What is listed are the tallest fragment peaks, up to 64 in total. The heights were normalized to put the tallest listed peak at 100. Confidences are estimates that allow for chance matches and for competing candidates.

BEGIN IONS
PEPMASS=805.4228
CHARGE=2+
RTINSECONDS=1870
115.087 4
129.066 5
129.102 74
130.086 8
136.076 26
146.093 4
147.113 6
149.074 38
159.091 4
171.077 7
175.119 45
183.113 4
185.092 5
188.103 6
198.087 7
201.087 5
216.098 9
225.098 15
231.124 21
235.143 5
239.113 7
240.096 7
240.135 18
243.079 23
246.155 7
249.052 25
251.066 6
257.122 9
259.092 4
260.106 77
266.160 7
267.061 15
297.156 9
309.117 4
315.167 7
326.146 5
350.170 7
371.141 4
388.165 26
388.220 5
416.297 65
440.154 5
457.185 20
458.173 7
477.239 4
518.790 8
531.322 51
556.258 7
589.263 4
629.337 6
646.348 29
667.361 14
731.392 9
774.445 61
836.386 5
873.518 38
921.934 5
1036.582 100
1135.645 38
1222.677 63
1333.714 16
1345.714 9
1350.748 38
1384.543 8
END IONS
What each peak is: y1 +R at 175.119, y3 +KI at 416.297, y4 +D at 531.322, y5 +D at 646.348, y6 +K at 774.445, y7 +V at 873.518, y8 +Y at 1036.582, y8(2+) at 518.790, y9 +V at 1135.645, y10 +S at 1222.677, y11 +Q at 1350.748, b2 +MQ at 260.106, b3 +Q at 388.165, b7 at 836.386, y11-NH3 at 1333.714, y11-NH3(2+) at 667.361, y12-NH3(2+) at 731.392, b2-NH3 at 243.079, b3-NH3 at 371.141, b4-H2O at 457.185, b4-NH3 at 458.173, b5-H2O at 556.258, b10-NH3(2+) at 589.263, int(QS-CO) at 188.103, int(QS-H2O) at 198.087, int(QS) at 216.098, int(QQ) at 257.122, int(QSV-H2O) at 297.156, int(QSV) at 315.167, int(SVY) at 350.170, Imm-Y at 136.076
Matches:
1. MQQSVYVKDDKIR: 99%
Molecular formula: C69H116N20O22S; Calculated mass: 1608.8294 Da; Mass error: +1.0 ppm; Explained intensity: 70%; Bond coverage: 10 of 12; From protein: Kinectin (KTN1, Q86UP2); Species: Homo sapiens; Order taken from the database: M1-Q2, K11-I12

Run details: The sample analysed here came from Homo sapiens. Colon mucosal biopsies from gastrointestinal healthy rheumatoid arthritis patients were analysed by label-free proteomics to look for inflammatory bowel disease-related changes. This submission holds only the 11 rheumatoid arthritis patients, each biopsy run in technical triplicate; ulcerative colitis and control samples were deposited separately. Peptides were generated by digestion with trypsin. Note that fragmentation was by HCD.